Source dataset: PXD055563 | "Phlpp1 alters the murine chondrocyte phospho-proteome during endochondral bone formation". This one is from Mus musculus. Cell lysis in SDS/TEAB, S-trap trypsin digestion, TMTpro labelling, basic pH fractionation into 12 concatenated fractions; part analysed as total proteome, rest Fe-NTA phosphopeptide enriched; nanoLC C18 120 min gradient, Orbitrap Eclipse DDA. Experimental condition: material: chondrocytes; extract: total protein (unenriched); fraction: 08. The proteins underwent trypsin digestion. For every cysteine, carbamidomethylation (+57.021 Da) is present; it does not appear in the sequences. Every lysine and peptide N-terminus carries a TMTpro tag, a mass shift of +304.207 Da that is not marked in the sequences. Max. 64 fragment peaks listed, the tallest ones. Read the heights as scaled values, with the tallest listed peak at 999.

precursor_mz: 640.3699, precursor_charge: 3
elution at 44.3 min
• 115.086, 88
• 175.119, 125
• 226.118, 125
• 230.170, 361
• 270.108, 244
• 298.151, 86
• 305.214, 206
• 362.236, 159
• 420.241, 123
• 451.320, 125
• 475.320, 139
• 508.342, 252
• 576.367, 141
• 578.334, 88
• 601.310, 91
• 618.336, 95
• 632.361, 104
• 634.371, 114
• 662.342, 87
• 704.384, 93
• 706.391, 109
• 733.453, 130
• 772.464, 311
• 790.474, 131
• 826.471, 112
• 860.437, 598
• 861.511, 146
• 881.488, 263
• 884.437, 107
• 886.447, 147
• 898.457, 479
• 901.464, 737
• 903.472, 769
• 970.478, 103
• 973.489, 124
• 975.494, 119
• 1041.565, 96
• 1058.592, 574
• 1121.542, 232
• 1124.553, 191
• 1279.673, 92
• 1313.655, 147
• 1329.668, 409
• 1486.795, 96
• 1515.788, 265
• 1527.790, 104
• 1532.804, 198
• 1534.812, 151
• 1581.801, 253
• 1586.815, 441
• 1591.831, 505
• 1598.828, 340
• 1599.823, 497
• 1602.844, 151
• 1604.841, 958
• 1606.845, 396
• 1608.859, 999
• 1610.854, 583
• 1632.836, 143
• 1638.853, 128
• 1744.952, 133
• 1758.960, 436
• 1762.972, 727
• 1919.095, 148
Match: GLTGRPGDAGPQGK - probable
Modifications: only the fixed ones | Monoisotopic mass: 1918.0882 Da | Intensity explained: 17% | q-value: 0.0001 | Observed mass: 1918.088 Da | Stretches of unproven order: G4-D8, P11-Q12
Fragment ions:
305.21  whole tag
362.24  b1
451.32  y1
475.32  b2
508.34  y2
576.37  b3
634.37  prec-H2O+++
706.39  b12++
733.45  y4
772.46  b5-NH3
790.47  y5
861.51  y6
1041.57  b8-NH3
1058.59  b8
1919.10  prec